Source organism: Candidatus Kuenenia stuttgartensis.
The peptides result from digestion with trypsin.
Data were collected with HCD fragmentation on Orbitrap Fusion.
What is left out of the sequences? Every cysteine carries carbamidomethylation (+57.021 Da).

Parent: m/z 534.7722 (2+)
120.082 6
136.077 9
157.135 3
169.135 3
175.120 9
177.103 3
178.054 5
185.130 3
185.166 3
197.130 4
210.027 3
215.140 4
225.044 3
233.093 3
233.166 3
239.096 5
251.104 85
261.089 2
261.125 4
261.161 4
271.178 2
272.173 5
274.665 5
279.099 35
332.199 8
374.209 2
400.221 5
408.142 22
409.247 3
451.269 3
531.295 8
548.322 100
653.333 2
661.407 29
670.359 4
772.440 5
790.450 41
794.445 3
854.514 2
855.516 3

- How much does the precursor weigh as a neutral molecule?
  Result 1067.530 Da; calc: (m/z − 1.00728) × 2.

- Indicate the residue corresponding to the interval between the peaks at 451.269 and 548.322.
  A gap of 97.053 fits proline (P), residue mass 97.053.

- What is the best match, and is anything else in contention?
  DYEIPYLR
Confidence: 99%

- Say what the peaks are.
  548.322 [y4] | 251.104 [a2] | 790.450 [y6] | 279.099 [b2] | 661.407 [y5] | 408.142 [b3] | 136.077 [imm Y] | 175.120 [y1] | 531.295 [y4-NH3] | 274.665 [y4++] | 772.440 [y6-H2O] | 261.125 [internal PY] | 451.269 [y3] | 271.178 [y2-NH3] | 261.089 [b2-H2O] | 374.209 [internal IPY]

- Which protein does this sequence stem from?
  Radical SAM core domain-containing protein (KsCSTR_04990, Q1Q080, Kuenenia stuttgartiensis), residues 188 to 195 (shared; other genes: 1).